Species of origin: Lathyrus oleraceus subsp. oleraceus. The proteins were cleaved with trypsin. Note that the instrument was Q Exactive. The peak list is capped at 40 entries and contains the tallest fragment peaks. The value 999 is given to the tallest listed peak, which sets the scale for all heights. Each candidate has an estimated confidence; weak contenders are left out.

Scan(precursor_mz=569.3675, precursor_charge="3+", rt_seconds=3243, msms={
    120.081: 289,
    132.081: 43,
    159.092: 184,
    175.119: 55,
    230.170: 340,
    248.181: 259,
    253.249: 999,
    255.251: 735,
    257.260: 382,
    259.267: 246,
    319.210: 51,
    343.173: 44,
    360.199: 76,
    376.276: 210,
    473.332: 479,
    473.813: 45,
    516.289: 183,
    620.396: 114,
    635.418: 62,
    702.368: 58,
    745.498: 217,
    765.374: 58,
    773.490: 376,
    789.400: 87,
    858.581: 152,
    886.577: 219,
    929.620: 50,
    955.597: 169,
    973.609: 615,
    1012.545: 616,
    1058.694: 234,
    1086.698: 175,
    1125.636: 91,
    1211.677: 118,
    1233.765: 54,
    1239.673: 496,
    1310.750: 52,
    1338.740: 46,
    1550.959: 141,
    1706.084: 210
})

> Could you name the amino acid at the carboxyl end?
Lysine, K.

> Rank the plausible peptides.
* [TMT6plex]-K[TMT6plex]GELSIFPK[TMT6plex], probability 99%

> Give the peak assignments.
{"F immonium": 120.081, "intact tag": 230.170, "y1": 376.276, "y2": 473.332, "y3": 620.396, "a3": 745.498, "b3": 773.490, "a4": 858.581, "b4": 886.577, "b5-18": 955.597, "b5": 973.609, "a6": 1058.694, "b6": 1086.698, "b7": 1233.765, "precursor": 1706.084}

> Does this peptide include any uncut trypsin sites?
Yes, 1: after K1.